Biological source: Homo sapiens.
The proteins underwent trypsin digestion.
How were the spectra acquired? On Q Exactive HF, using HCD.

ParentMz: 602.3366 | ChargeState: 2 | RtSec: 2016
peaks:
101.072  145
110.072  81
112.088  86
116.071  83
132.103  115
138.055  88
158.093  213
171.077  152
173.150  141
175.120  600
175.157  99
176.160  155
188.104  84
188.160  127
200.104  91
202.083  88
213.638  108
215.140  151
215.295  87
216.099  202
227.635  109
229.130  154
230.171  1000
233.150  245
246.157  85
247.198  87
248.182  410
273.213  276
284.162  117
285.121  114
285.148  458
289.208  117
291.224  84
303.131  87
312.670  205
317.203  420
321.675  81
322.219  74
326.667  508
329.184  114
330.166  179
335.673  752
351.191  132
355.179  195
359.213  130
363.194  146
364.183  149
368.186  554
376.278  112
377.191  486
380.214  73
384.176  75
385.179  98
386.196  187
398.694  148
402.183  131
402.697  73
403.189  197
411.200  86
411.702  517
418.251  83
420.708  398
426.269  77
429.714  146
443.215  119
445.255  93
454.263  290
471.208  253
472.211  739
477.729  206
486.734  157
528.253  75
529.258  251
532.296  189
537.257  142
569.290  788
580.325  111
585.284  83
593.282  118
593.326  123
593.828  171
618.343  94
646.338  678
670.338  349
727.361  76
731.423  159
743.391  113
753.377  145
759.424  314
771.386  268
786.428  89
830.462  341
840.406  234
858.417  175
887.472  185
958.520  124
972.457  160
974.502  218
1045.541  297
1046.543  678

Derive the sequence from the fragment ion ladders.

A precursor at m/z 602.3366 with charge 2+ means a neutral mass of 1202.659 Da.

From a start of water plus a proton (19.018), the y ions read from the C-terminal end:
y1 175.120: +156.102 = R
y2 246.157: +71.037 = A
y4 445.255: +199.098 = a gap that could be A + Q
y? 786.428: +341.173 = a gap, left open
y? 887.472: +101.044 = T
Difference between MH+ and the last y ion: 316.19 = S with the terminal +229.16

Starting from a proton (1.007), the b series reads from the N-terminus:
b1 317.203: +316.196 = S with the terminal +229.16
b2 418.251: +101.048 = T
b3 532.296: +114.045 = N
b4 646.338: +114.042 = N
b5 759.424: +113.086 = L/I
b6 830.462: +71.038 = A
b7 958.520: +128.058 = Q
Remaining mass between the last b ion and MH+ - H2O: 227.14 = a gap that could be A + R, or L/I + N, or Q + V

Matched peptide: (tmt)-STNNIAQAR. Calculated mass: 1202.657 Da. These steps cannot tell L from I.

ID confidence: 99%
Fragment annotation: imm. Q = 101.07; imm. R-NH3 = 112.09; y1-NH3 = 158.09; y1 = 175.12; y2-NH3 = 229.13; cleaved tag = 230.17; y2 = 246.16; a1 = 289.21; b1 = 317.20; b2 = 418.25; y4 = 445.26; b3 = 532.30; precursor-NH3++ = 593.83; a4 = 618.34; b4 = 646.34; a5 = 731.42; b5 = 759.42; y7 = 786.43; b6 = 830.46; y8 = 887.47; b7 = 958.52